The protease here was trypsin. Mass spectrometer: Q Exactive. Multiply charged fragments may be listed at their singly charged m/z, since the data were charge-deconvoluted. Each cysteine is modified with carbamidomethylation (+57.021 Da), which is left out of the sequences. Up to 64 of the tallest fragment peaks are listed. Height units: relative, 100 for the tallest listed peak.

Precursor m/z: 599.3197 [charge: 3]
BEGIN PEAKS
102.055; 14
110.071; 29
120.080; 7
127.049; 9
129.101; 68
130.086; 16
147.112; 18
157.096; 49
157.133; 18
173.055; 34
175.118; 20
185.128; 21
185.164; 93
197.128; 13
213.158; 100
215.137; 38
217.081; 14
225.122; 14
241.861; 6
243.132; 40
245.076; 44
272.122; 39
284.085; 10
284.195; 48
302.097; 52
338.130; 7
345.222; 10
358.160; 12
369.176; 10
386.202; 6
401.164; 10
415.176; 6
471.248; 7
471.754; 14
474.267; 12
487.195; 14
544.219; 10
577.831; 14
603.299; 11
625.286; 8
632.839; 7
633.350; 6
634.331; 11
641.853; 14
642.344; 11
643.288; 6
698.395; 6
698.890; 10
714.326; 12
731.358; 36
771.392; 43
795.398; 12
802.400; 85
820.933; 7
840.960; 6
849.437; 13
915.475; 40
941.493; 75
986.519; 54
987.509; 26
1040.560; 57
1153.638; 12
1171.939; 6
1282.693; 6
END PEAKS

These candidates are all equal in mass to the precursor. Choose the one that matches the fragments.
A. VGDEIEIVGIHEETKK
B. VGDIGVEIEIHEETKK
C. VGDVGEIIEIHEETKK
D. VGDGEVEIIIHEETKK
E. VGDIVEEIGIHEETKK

A
Totals of matched b and y ions: 15 for A, 6 for B, 6 for C, 6 for D and 8 for E.

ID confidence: secure
Assignments:
147.112,y1+
634.331,y5+
771.392,y6+
386.202,y6++
941.493,y8+
471.248,y8++
1040.560,y9+
1153.638,y10+
1282.693,y11+
641.853,y11++
698.395,y12++
157.096,b2+
272.122,b3+
401.164,b4+
643.288,b6+
130.086,y1-NH3+
632.839,y11-H2O++
625.286,b6-H2O+
129.101,a2+
284.085,int GDE-H2O
302.097,int GDE
358.160,int DEI
102.055,imm. E
110.071,imm. H
698.890,y12++ M+1